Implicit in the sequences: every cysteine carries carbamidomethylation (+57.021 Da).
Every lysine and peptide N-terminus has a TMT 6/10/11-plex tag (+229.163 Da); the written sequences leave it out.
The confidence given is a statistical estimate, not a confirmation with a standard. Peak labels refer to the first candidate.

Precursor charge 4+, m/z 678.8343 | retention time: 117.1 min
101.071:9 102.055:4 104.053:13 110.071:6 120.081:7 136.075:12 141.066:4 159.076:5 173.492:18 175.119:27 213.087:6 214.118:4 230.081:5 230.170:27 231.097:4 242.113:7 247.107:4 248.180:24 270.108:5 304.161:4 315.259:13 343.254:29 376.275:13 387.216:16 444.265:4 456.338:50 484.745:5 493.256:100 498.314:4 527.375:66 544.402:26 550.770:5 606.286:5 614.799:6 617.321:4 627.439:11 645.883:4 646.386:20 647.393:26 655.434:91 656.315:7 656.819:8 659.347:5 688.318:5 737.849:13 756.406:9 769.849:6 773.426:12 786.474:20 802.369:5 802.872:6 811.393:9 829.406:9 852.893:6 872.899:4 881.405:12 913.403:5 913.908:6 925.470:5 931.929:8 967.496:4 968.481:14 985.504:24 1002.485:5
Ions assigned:
m/z 101.07: immonium Q
m/z 102.06: immonium E
m/z 104.05: immonium M
m/z 136.08: immonium Y
m/z 141.07: int TG-H2O
m/z 159.08: int TG
m/z 175.12: y1+
m/z 213.09: int DP
m/z 230.17: cleaved tag
m/z 231.10: int TE
m/z 315.26: a1+
m/z 343.25: b1+
m/z 387.22: y6++
m/z 456.34: b2+
m/z 484.75: y8-NH3++
m/z 493.26: y8++
m/z 498.31: y4-NH3+
m/z 527.38: b3+
m/z 550.77: y9++
m/z 606.29: y10-NH3++
m/z 614.80: y10++
m/z 627.44: a4+
m/z 655.43: b4+
m/z 656.32: y11-CH4SO++
m/z 656.82: y11-CH4SO++ 13C
m/z 688.32: y11++
m/z 737.85: y12-CH4SO++
m/z 756.41: y6-NH3+
m/z 769.85: y12++
m/z 773.43: y6+
m/z 786.47: b5+
m/z 881.41: y15-CH4SO++
m/z 913.40: y15++
m/z 913.91: y15++ 13C
m/z 967.50: y8-H2O+
m/z 968.48: y8-NH3+
m/z 985.50: y8+
Putative peptide: ILAQMTGTEYM(+15.99)QDPDEEALRR
Probability: 99%
Modifications: oxidation on M11
Precursor mass error: -0.6 ppm
Explained intensity: 73%
Order not fixed by the main ion series: G7-E9, P14-D15, E16-R20

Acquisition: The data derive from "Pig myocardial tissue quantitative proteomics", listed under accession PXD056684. Derived from Sus scrofa domesticus. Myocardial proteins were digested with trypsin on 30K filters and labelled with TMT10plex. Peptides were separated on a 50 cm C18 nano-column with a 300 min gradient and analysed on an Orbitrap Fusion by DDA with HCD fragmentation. Sample details: strain: Large White; material: myocardial tissue. Enzymatic digestion was performed using trypsin. For these measurements the instrument was Orbitrap Fusion and fragmentation was done by HCD.